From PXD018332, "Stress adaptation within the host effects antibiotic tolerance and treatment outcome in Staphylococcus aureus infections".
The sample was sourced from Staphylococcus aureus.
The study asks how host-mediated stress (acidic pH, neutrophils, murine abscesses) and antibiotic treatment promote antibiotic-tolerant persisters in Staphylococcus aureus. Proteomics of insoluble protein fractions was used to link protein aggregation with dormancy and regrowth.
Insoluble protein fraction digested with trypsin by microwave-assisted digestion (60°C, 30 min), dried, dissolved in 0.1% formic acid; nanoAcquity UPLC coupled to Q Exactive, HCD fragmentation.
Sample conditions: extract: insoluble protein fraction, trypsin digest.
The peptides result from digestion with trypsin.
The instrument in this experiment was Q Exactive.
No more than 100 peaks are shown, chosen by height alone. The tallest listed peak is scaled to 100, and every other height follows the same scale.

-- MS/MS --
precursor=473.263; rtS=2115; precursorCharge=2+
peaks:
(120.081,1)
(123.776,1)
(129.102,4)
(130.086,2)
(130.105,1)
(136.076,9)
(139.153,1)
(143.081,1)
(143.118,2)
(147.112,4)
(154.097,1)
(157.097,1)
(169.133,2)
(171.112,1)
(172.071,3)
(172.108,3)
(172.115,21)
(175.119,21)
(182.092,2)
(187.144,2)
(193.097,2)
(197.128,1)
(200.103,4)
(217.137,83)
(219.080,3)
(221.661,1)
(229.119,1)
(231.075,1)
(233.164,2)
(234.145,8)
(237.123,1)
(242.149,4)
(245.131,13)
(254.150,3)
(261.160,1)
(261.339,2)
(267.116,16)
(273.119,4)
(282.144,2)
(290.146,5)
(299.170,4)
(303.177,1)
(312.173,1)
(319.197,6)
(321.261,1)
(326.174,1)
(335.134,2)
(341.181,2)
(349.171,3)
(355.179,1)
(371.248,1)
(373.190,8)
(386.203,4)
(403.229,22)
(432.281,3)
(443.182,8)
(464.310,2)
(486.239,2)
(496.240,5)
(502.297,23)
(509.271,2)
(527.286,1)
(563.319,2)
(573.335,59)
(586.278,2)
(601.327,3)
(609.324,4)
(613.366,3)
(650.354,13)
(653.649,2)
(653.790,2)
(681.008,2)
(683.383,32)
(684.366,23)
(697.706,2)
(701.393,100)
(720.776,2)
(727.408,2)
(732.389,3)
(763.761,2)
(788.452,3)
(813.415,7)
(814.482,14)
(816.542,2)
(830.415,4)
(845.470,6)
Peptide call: MIQAVIDR (prob. 99%)
Mods: none | Molecular formula: C40H72N12O12S | Monoisotopic mass: 944.5113 Da | Matched intensity: 68% | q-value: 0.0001 | Taxon: Staphylococcus aureus | Observed mass: 944.511 Da | Order not fixed by the main ion series: none
Matched peaks:
y6 701.393
a2 217.137
y5 573.335
y6-H2O 683.383
y4 502.297
y6-NH3 684.366
y3 403.229
y1 175.119
y7 814.482
b2 245.131
b3 373.190
y2 290.146
y3-NH3 386.203
internal-QAV 299.170
y2-NH3 273.119
internal-IQ 242.149
internal-QA 200.103
internal-QA-CO 172.108
internal-AV-CO 143.118
b3-H2O 355.179
internal-AV 171.112
internal-ID 229.119